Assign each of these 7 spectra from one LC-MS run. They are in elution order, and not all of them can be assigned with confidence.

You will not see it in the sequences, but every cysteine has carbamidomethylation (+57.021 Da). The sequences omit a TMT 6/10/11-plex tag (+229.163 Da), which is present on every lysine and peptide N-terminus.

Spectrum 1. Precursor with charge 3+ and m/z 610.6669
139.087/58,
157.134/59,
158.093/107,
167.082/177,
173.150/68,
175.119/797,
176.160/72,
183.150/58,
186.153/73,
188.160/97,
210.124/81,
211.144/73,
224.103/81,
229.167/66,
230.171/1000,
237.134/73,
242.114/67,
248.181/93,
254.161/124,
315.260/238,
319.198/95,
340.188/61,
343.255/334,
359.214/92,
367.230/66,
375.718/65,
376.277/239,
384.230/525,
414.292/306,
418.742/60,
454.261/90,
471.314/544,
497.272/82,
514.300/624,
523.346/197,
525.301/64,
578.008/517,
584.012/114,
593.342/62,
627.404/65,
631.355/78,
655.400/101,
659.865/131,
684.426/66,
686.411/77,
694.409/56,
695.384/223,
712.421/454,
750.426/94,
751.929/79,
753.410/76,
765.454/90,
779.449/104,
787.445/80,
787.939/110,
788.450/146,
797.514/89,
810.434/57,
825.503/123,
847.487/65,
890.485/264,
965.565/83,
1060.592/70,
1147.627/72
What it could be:
#1 LAGPSGLAS[+79.9663]PRPLQ[+0.9840]R (confidence 90%)
Molecular formula: C74[13C]4H134N22[15N]O25P; Observed mass: 1828.979 Da
Peak labels: 230.171 = tag ion; 175.119 = y1; 514.300 = y4; 471.314 = b3; 384.230 = y6++; 578.008 = precursor-H3PO4+++; 712.421 = b6; 343.255 = b1; 414.292 = b2; 315.260 = a1; 695.384 = y14-H3PO4++; 659.865 = y13-H3PO4++; 254.161 = internal PR; 825.503 = b7; 158.093 = y1-NH3; 779.449 = b14-H3PO4++; 655.400 = b5; 750.426 = y6-NH3; 454.261 = y8-H3PO4++; 797.514 = a7; 965.565 = b9-H3PO4; 497.272 = y4-NH3; 224.103 = internal GPS-H2O; 631.355 = y12-H3PO4++; 211.144 = internal PL; 242.114 = internal GPS; 684.426 = a6; 627.404 = a5; 375.718 = y6-NH3++; 593.342 = internal PRPLQ[+0.9840]; 340.188 = internal PLQ[+0.9840]; 418.742 = y7-H3PO4++; 183.150 = internal PL-CO; 694.409 = b6-H2O

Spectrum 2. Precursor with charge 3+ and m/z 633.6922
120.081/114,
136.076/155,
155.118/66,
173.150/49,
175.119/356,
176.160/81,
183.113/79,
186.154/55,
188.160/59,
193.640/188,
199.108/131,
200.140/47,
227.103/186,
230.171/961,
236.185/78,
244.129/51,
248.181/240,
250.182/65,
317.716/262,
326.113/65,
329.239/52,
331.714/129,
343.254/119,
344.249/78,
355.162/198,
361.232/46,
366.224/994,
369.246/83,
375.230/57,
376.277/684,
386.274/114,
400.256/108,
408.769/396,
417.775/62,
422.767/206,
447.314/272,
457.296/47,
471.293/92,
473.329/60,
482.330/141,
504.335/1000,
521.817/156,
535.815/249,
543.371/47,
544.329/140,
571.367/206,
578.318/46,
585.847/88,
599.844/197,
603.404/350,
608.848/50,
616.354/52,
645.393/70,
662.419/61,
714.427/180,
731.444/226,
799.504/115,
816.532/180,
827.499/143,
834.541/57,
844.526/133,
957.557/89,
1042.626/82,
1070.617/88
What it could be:
#1 RLYS[+79.9663]LPQ[+0.9840]QVGAK (confidence 90%)
Molecular formula: C77[13C]8H142N19[15N]2O25P; Observed mass: 1898.055 Da
Peak labels: 504.335 = y3; 366.224 = b4-H3PO4++; 230.171 = tag ion; 376.277 = y1; 603.404 = y4; 447.314 = y2; 731.444 = b4-H3PO4; 422.767 = b5-H3PO4++; 355.162 = internal PQ[+0.9840]Q; 599.844 = b8-H3PO4++; 193.640 = b1++; 227.103 = internal PQ[+0.9840]; 136.076 = imm Y; 482.330 = b2-NH3; 844.526 = b5-H3PO4; 199.108 = internal PQ[+0.9840]-CO; 331.714 = b3++; 386.274 = b1; 471.293 = b6-H3PO4++; 957.557 = y7; 1070.617 = b7-H3PO4; 645.393 = b3-NH3; 250.182 = b2++; 662.419 = b3

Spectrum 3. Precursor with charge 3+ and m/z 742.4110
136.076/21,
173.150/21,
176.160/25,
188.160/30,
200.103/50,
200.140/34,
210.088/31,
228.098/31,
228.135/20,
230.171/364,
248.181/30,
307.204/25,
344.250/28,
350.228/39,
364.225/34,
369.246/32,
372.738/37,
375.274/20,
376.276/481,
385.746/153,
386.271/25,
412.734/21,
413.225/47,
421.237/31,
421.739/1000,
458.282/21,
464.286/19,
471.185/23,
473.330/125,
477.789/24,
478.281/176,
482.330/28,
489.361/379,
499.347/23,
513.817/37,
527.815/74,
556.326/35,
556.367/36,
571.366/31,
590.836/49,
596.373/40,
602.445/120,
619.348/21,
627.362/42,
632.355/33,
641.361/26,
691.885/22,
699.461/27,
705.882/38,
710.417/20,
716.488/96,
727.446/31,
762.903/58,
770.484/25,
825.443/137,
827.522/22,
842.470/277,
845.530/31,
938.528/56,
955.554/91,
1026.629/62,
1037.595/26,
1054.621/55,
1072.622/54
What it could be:
#1 RLNNDLVGS[+79.9663]TENLLK with an M+1 precursor (confidence 95%)
Molecular formula: C87[13C]8H165N24[15N]2O32P; Observed mass: 2224.211 Da (M+1 peak)
Peak labels: 421.739 = b5++; 376.276 = y1; 489.361 = y2; 230.171 = tag ion; 842.470 = b5; 478.281 = b6++; 825.443 = b5-NH3; 602.445 = y3; 716.488 = y4; 955.554 = b6; 527.815 = b7++; 1026.629 = a7; 762.903 = b12-H3PO4++; 938.528 = b6-NH3; 1054.621 = b7; 1072.622 = y8-H3PO4; 590.836 = b9-H3PO4++; 413.225 = b5-NH3++; 596.373 = b3-NH3; 705.882 = b11-H3PO4++; 556.326 = b8++; 364.225 = b4++; 200.140 = internal LN-CO; 845.530 = y5; 727.446 = b4; 482.330 = b2-NH3; 699.461 = y4-NH3; 641.361 = b10-H3PO4++; 1037.595 = b7-NH3; 386.271 = b1; 307.204 = b3++; 827.522 = y5-H2O; 691.885 = y10++; 412.734 = b5-H2O++; 228.135 = internal LN; 710.417 = b4-NH3

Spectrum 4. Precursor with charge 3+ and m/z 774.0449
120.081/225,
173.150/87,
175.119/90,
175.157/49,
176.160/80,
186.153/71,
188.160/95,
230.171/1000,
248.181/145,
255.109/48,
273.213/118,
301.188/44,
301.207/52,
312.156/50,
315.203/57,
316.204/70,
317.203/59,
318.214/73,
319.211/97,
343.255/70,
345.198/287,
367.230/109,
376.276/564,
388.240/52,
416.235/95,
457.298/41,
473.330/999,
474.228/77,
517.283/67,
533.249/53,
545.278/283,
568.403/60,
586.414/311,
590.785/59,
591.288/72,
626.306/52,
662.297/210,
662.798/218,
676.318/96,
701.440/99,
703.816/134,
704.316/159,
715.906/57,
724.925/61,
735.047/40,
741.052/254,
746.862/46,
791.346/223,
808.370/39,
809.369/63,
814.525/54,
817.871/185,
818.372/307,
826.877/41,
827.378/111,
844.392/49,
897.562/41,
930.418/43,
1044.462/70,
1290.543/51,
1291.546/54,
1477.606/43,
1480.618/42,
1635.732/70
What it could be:
#1 DAEMDRNFDT[+79.9663]LDLPK with an M+2 precursor (confidence 99%)
Molecular formula: C91[13C]8H159N22[15N]2O35PS; Observed mass: 2319.113 Da (M+2 peak)
Peak labels: 230.171 = tag ion; 473.330 = y2; 376.276 = y1; 586.414 = y3; 818.372 = b12-H3PO4++ isotope; 345.198 = b1; 545.278 = b3; 120.081 = imm F; 791.346 = b5; 662.798 = b9++ isotope; 662.297 = b9++; 817.871 = b12-H3PO4++; 704.316 = b10-H3PO4++ isotope; 703.816 = b10-H3PO4++; 701.440 = y4; 676.318 = b4; 416.235 = b2; 474.228 = b6++; 1044.462 = b7-NH3; 517.283 = a3; 568.403 = y3-H2O; 317.203 = a1; 814.525 = y5; 533.249 = internal DRNF; 388.240 = a2; 930.418 = b6-NH3; 897.562 = y6-H3PO4

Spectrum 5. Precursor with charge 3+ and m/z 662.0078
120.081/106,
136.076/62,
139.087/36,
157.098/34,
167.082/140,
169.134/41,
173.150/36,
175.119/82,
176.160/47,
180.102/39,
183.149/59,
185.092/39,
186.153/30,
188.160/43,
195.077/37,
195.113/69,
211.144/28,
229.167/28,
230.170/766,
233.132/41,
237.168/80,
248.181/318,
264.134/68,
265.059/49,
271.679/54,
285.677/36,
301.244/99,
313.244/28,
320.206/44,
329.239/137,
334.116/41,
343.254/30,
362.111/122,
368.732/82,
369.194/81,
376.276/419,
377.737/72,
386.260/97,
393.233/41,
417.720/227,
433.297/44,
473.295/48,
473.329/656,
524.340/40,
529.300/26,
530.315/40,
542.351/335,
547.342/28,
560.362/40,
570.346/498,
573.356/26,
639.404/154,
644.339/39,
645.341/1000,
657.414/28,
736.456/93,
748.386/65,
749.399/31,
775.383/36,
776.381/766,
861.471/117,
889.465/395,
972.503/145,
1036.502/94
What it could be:
#1 VGSGDMLM[+15.9949]LPPS[+79.9663]PK with an M+1 precursor (confidence 99%)
Molecular formula: C78[13C]8H146N17[15N]2O27PS2; Observed mass: 1983.002 Da (M+1 peak)
Peak labels: 645.341 = b5; 230.170 = tag ion; 776.381 = b6; 473.329 = y2; 376.276 = y1; 889.465 = b7; 542.351 = y3-H3PO4; 417.720 = y5++; 639.404 = y4-H3PO4; 972.503 = b8-CH4SO; 329.239 = b1; 362.111 = internal PPS[+79.9663]; 861.471 = a7; 301.244 = a1; 386.260 = b2; 1036.502 = b8; 736.456 = y5-H3PO4; 368.732 = y5-H3PO4++; 369.194 = y4++; 237.168 = y2++; 195.113 = internal PP; 748.386 = a6; 183.149 = internal LP-CO; 271.679 = y3-H3PO4++; 265.059 = internal PS[+79.9663]; 473.295 = b3; 320.206 = y4-H3PO4++; 530.315 = b4; 211.144 = internal LP

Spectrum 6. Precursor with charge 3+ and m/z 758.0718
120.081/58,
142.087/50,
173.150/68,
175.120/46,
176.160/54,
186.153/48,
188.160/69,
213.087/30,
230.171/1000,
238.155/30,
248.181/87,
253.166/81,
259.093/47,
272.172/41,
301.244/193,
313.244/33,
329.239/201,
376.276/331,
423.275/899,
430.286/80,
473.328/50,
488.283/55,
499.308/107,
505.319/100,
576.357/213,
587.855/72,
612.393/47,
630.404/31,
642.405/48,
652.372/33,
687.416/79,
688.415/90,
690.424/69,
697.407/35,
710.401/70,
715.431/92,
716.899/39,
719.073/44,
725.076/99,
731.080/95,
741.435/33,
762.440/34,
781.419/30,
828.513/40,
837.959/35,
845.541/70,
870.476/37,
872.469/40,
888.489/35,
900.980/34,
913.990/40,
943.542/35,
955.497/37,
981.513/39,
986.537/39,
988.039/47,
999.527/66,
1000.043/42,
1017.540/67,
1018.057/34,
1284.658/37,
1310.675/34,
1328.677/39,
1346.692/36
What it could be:
#1 VTS[+79.9663]LEEELTDLRAEK with an M+1 precursor (confidence 99%)
Molecular formula: C89[13C]8H166N21[15N]2O36P; Observed mass: 2271.194 Da (M+1 peak)
Peak labels: 230.171 = tag ion; 423.275 = y5++; 376.276 = y1; 576.357 = y3; 329.239 = b1; 301.244 = a1; 499.308 = b3-H3PO4; 505.319 = y2; 725.076 = precursor-H3PO4+++; 715.431 = y4-NH3; 253.166 = y2++; 430.286 = b2; 587.855 = y8++; 845.541 = y5; 999.527 = b7-H3PO4; 612.393 = b4-H3PO4; 259.093 = internal EE; 872.469 = y13-H3PO4++; 828.513 = y5-NH3; 716.899 = y10++; 1328.677 = b10-H3PO4; 870.476 = b6-H3PO4; 943.542 = y6-NH3; 837.959 = y12++; 652.372 = y9++; 741.435 = b5-H3PO4; 781.419 = y11++

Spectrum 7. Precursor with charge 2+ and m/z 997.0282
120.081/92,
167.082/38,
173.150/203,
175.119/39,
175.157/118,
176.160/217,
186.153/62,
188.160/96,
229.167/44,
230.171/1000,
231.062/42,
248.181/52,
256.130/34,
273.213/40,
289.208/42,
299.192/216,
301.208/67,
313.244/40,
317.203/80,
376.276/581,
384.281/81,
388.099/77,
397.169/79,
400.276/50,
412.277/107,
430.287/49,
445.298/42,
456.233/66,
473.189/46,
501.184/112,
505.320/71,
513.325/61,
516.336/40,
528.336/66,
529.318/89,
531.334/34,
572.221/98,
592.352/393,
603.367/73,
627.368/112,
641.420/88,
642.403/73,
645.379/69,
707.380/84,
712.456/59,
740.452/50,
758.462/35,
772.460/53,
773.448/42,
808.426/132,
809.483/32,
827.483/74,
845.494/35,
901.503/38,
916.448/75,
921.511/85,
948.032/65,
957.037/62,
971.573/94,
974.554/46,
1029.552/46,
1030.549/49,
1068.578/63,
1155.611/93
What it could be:
#1 SLTNLS[+79.9663]FLTDSEK (confidence 80%)
#2 SLT[+79.9663]NLSFLTDSEK (confidence 5%)
The peaks do not settle the modification site.
Observed mass: 1992.042 Da
Peak labels (top candidate): 230.171 = tag ion; 376.276 = y1; 592.352 = y3; 808.426 = y5; 627.368 = b4-H2O; 412.277 = b2-H2O; 120.081 = imm F; 921.511 = y6; 707.380 = y4; 317.203 = b1; 827.483 = b6-H3PO4; 505.320 = y2; 645.379 = b4; 948.032 = precursor-H3PO4++; 1068.578 = y7; 513.325 = b3-H2O; 740.452 = b5-H2O; 430.287 = b2; 974.554 = b7-H3PO4; 289.208 = a1; 758.462 = b5; 531.334 = b3

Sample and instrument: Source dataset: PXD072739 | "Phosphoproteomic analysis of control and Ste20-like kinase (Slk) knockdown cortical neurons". Sample: Mus musculus. The study asks which phosphorylation sites in mouse cortical neurons depend on the kinase SLK. Cultured neurons were transduced with control or shRNA against Slk lentivirus (5 replicates each), TMT10plex-labelled, combined, phospho-enriched and fractionated, so each run holds all conditions mixed. Neurons lysed in SDS buffer with phosphatase inhibitors, lyophilized, trypsin digested, TMT10plex labelled, pooled, phosphopeptide enriched, fractionated by hydrophilic ion chromatography, analysed by nano LC-MS/MS on a Q Exactive. Conditions of this sample: material: cultured cortical neurons; time: 14-15 days in vitro; medium: Basal Medium Eagle with B-27, FBS, glucose, L-glutamine; extract: phosphopeptide enrichment; mixed conditions: control vector (channels 126-128C) and Slk knockdown shRNA (channels 129N-131). The digestion used trypsin. Spectra were acquired by HCD fragmentation; the instrument was Q Exactive.